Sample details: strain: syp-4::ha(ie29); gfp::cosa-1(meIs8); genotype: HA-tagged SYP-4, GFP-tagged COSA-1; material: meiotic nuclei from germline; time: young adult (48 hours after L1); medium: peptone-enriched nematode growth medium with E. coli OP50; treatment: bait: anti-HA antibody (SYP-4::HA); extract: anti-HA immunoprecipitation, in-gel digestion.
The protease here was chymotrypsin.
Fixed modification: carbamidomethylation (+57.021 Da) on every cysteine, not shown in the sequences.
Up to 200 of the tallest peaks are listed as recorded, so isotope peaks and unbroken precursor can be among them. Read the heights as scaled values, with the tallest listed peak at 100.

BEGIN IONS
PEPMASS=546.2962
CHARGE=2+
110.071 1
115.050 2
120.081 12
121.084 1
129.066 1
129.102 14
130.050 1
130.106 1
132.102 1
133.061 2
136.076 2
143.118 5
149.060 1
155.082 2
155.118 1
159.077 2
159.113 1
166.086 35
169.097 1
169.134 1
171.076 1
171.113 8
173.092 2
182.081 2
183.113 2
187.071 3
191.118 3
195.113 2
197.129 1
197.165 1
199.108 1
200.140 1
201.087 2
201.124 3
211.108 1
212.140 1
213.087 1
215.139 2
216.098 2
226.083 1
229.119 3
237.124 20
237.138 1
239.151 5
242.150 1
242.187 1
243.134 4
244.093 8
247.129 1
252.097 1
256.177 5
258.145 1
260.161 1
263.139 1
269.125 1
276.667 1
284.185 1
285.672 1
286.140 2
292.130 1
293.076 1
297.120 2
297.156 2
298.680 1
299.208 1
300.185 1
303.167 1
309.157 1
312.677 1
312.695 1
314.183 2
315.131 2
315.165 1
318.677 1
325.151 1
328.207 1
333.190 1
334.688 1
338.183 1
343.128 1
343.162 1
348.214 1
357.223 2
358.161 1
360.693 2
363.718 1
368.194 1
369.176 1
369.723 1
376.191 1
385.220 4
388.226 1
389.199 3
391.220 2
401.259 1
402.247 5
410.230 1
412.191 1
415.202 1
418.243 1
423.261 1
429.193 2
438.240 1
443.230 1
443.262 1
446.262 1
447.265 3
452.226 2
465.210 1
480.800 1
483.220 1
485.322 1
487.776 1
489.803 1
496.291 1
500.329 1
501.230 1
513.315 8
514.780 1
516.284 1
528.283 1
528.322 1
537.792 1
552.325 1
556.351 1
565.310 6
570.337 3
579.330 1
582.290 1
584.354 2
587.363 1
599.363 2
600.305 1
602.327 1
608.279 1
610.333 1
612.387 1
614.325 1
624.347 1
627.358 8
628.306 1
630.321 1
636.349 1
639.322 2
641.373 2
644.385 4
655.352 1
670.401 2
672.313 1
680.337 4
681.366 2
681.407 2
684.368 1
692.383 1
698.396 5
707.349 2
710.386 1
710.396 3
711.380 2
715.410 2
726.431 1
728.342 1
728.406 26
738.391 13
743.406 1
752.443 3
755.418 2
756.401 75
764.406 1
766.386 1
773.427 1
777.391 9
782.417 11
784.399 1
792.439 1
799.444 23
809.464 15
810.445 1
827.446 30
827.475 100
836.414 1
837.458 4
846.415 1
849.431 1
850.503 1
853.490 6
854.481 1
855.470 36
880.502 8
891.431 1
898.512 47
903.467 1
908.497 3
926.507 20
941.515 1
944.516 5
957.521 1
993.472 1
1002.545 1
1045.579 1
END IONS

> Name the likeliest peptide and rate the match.
VREKGGEVAF [0.99]

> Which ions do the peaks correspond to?
120.08	imm F
121.08	imm F isotope
166.09	y1
226.08	int. GGE-H2O
237.12	y2
239.15	b2-NH3
244.09	int. GGE
256.18	b2
276.67	b5-H2O²⁺
285.67	b5²⁺
286.14	int. GEV
297.16	int. EKG-H2O
314.18	b6²⁺
315.17	int. EKG
343.16	int. GGEV
357.22	a3
368.19	b3-NH3
385.22	b3
485.32	a4
496.29	b4-NH3
513.32	b4
552.33	b5-H2O
570.34	b5
599.36	a6
610.33	b6-NH3
627.36	b6
728.41	a7
738.39	b7-H2O
756.40	b7
827.48	a8
836.41	y8
837.46	b8-H2O
855.47	b8
898.51	a9
908.50	b9-H2O
926.51	b9

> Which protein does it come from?
RRM domain-containing protein (sup-46, Q9XVS2), residues 65 to 74.

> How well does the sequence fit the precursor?
That is an error of +0.7 ppm, since the calculated m/z is 546.2958.

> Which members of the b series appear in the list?
b2, b3, b4, b5, b6, b7, b8 and b9.

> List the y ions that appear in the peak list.
y1, y2 and y8.